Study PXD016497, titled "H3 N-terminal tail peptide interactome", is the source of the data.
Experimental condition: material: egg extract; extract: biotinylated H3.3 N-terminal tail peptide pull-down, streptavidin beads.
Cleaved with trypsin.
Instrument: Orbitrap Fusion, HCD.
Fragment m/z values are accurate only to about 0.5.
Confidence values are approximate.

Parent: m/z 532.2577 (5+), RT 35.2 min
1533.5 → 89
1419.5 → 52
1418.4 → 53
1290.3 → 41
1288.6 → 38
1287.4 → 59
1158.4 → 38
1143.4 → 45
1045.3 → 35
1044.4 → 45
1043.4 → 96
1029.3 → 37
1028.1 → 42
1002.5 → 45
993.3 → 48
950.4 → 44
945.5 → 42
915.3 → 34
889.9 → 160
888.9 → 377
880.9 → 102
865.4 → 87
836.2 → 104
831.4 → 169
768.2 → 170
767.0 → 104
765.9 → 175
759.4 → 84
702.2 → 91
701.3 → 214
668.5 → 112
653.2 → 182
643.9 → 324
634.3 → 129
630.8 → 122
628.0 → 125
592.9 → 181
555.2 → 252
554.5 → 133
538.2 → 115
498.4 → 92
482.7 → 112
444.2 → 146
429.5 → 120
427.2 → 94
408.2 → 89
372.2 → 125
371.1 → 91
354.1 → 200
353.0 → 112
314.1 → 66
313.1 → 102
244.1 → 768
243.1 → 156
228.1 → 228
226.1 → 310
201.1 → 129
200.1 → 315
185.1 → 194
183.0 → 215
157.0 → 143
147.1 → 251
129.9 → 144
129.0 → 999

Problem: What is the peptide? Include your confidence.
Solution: LAQGGQVNLDMEDHRDEDYVKPK
Certainty: 0.99

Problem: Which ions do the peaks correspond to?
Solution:
147.1	y1
244.1	y2
372.2	y3
634.3	y5
643.9	y10++
701.3	y11++
765.9	y12++
831.4	y13++
888.9	y14++
592.9	y14+++
945.5	y15++
630.8	y15+++
1002.5	y16++
185.1	b2
313.1	b3
427.2	b5
555.2	b6
1143.4	b20++
129.0	y1-H2O
226.1	y2-H2O
354.1	y3-H2O
538.2	b6-NH3
157.0	a2

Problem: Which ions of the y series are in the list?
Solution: y1, y2, y3, y5, y10, y11, y12, y13, y14, y15 and y16.

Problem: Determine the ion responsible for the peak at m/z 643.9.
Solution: m/z 643.9, ion y10++, the last 10 residues (HRDEDYVKPK), charge 2+.